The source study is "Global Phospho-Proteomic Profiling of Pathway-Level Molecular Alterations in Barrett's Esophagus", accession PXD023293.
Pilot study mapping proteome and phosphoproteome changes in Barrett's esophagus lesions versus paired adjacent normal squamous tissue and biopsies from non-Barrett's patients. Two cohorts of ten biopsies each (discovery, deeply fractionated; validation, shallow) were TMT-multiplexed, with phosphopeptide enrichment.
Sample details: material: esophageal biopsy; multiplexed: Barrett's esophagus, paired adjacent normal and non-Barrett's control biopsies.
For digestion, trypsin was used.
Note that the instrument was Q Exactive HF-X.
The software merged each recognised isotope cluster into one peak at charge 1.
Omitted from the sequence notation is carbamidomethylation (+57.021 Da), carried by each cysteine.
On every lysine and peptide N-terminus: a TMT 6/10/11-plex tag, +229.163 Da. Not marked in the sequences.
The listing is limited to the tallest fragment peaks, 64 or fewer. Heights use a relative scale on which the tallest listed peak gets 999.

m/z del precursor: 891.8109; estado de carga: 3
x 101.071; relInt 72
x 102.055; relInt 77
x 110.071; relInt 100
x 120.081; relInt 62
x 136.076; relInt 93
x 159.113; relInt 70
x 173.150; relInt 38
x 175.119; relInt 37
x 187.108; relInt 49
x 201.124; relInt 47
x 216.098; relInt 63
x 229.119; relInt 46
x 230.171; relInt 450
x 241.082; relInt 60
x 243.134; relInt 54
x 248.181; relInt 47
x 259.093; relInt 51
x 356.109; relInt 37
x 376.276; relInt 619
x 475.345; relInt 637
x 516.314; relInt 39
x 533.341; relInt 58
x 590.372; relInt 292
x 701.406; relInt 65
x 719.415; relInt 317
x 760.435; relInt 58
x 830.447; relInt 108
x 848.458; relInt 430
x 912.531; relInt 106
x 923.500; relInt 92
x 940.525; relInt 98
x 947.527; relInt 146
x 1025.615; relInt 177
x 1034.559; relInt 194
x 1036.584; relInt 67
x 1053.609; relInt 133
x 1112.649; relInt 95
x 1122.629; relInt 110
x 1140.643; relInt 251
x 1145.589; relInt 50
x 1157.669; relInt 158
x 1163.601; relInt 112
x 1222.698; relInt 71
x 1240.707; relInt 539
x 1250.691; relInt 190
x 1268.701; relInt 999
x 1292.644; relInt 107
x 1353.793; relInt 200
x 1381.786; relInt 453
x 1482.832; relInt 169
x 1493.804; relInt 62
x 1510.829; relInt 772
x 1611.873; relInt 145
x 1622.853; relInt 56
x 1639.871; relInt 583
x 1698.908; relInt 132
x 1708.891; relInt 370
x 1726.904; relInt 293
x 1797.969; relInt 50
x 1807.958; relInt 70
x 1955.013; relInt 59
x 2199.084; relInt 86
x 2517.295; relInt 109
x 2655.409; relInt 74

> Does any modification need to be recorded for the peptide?
No, nothing to report.

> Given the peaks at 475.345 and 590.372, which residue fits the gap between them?
A difference of 115.027 is observed; it matches aspartate (D), residue mass 115.027.

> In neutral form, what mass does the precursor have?
The value is 2672.411 Da, the product of (m/z − 1.00728) and 3.

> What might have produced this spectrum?
FRPFYLSQLEESVEEDVK, probability 0.99

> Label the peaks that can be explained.
376.276 y(1)+ | 475.345 y(2)+ | 590.372 y(3)+ | 719.415 y(4)+ | 848.458 y(5)+ | 947.527 y(6)+ | 1034.559 y(7)+ | 1163.601 y(8)+ | 1292.644 y(9)+ | 533.341 b(2)+ | 940.525 b(5)+ | 1053.609 b(6)+ | 1140.643 b(7)+ | 1268.701 b(8)+ | 1381.786 b(9)+ | 1510.829 b(10)+ | 1639.871 b(11)+ | 1726.904 b(12)+ | 1955.013 b(14)+ | 2199.084 b(16)+ | 701.406 y(4)-H2O+ | 830.447 y(5)-H2O+ | 1145.589 y(8)-H2O+ | 516.314 b(2)-NH3+ | 760.435 b(4)-NH3+ | 923.500 b(5)-NH3+ | 1036.584 b(6)-NH3+ | 1122.629 b(7)-H2O+ | 1250.691 b(8)-H2O+ | 1493.804 b(10)-NH3+ | 1622.853 b(11)-NH3+ | 1708.891 b(12)-H2O+ | 1807.958 b(13)-H2O+ | 912.531 a(5)+ | 1025.615 a(6)+ | 1112.649 a(7)+ | 1240.707 a(8)+ | 1353.793 a(9)+ | 1482.832 a(10)+ | 1611.873 a(11)+ | 1698.908 a(12)+ | 159.113 internal SV-CO | 187.108 internal SV | 201.124 internal LS | 216.098 internal SQ | 229.119 internal VE | 241.082 internal EE-H2O | 243.134 internal LE | 259.093 internal EE | 101.071 Q immonium | 102.055 E immonium | 120.081 F immonium | 136.076 Y immonium | 230.171 cleaved tag